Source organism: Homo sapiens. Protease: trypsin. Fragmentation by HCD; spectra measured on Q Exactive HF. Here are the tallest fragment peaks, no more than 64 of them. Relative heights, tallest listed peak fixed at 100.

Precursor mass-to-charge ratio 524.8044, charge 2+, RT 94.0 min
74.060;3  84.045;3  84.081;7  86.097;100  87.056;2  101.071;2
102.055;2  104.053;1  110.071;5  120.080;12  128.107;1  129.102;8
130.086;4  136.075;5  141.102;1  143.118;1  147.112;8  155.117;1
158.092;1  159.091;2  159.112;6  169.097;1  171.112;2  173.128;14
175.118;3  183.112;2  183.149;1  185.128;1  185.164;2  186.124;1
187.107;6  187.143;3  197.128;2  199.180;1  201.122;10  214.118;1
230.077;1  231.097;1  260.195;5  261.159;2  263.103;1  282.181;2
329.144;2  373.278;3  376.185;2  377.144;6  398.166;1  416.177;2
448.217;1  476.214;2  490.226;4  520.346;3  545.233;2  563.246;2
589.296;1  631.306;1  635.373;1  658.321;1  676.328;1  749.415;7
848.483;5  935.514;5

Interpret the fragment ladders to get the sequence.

Precursor m/z = 524.8044, charge = 2+, neutral mass = 1047.594 Da.

y-ion series, C-terminus onward, starting at 19.018 (water plus a proton):
y1 147.112: +128.094 = K
y2 260.195: +113.083 = L/I
y3 373.278: +113.083 = L/I
y4 520.346: +147.068 = F
y5 635.373: +115.027 = D
y6 749.415: +114.042 = N
y7 848.483: +99.068 = V
y8 935.514: +87.031 = S
How far from the last y ion to MH+? 113.09 = L/I

With a proton (1.007) as the starting point, the b ladder from the N-terminus reads:
b2 201.122: +200.115 = perhaps L/I + S, or T + V (order unknown)
b(n) 676.328: +475.206 = an unassigned stretch
Difference between MH+ less water and the last b ion: 354.26 = an unassigned stretch

The peptide in the match is ISVNDFIIK, at 1047.596 Da by calculation. The ladders do not distinguish L from I.

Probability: 0.99
Peak identities: [(147.112, "y1"), (260.195, "y2"), (373.278, "y3"), (520.346, "y4"), (635.373, "y5"), (749.415, "y6"), (848.483, "y7"), (935.514, "y8"), (201.122, "b2"), (676.328, "b6"), (129.102, "y1-H2O"), (130.086, "y1-NH3"), (183.112, "b2-H2O"), (282.181, "b3-H2O"), (658.321, "b6-H2O"), (173.128, "a2"), (159.112, "int. SV-CO"), (169.097, "int. SV-H2O"), (186.124, "int. VN-CO"), (187.107, "int. SV"), (214.118, "int. VN"), (230.077, "int. ND"), (261.159, "int. FI"), (263.103, "int. DF"), (329.144, "int. VND"), (376.185, "int. DFI"), (377.144, "int. NDF"), (416.177, "int. SVND"), (476.214, "int. VNDF"), (490.226, "int. NDFI"), (84.081, "imm(K-NH3)"), (86.097, "imm(L/I)"), (87.056, "imm(N)"), (120.080, "imm(F)")]